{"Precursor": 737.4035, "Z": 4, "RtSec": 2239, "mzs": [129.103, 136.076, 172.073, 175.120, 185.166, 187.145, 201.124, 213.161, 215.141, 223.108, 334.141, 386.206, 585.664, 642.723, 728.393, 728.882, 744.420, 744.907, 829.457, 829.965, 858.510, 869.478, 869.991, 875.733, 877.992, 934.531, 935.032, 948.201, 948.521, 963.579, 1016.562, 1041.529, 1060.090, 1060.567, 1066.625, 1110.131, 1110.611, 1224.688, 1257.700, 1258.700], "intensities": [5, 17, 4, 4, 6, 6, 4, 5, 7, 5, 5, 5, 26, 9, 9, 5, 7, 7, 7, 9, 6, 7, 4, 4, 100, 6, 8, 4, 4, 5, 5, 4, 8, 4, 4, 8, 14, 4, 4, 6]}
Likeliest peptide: no peptide assigned

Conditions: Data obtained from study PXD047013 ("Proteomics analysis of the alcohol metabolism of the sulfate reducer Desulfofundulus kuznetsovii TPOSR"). The specimen is from Desulfofundulus sp. TPOSR. Experimental condition: strain: TPOSR (DSM 110707); genome: GCF_011393055.1; material: cells; treatment: lactate (20 mM) as electron donor; time: mid-exponential phase. The proteins had been digested by trypsin. The peptide ions were fragmented by HCD; the mass spectrometer was Orbitrap Exploris 480.